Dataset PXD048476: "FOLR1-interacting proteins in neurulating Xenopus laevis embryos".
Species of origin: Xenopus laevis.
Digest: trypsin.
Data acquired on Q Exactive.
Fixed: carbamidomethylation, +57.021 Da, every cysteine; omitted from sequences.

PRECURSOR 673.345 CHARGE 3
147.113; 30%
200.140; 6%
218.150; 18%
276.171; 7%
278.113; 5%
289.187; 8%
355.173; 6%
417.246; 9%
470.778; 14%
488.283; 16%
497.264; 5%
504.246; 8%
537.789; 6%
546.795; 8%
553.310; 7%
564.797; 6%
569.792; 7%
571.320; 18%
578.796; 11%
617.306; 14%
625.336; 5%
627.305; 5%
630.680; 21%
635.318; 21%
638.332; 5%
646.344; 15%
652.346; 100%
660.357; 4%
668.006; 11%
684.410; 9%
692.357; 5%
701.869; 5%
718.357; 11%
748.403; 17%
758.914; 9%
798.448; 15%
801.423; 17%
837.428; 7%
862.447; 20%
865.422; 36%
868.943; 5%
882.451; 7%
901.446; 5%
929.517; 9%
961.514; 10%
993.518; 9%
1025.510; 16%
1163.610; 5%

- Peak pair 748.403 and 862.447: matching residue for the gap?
  The residue mass of asparagine (N) is 114.043, which matches the gap of 114.044.

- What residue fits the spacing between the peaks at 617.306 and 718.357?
  Peak-to-peak difference 101.051; matches threonine (T), residue mass 101.048.

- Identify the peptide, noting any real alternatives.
  #1 VM[Oxidation]RVDTFKYNLM[Oxidation]AGAAAK - 0.99

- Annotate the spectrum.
  y1 147.113, y2-H2O 200.140, y2 218.150, internal FK 276.171, internal YN 278.113, y3 289.187, y5 417.246, y6 488.283, b8++ 497.264, b5-CH4SO 553.310, b9-H2O++ 569.792, y7-CH4SO 571.320, b9++ 578.796, b5 617.306, b10-NH3++ 627.305, y7 635.318, b11++ 692.357, b6 718.357, y8 748.403, y9-CH4SO 798.448, b7-CH4SO 801.423, a7 837.428, y9 862.447, b7 865.422, b8-CH4SO 929.517, y10-CH4SO 961.514, b8 993.518, y10 1025.510

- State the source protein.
  Vitellogenin-A2 (P18709), residues 632 to 649 (not unique: other genes encoding it, 1).

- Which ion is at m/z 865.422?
  Ion b7 is the peak at m/z 865.422: the first 7 residues (VMRVDTF), charge 1+.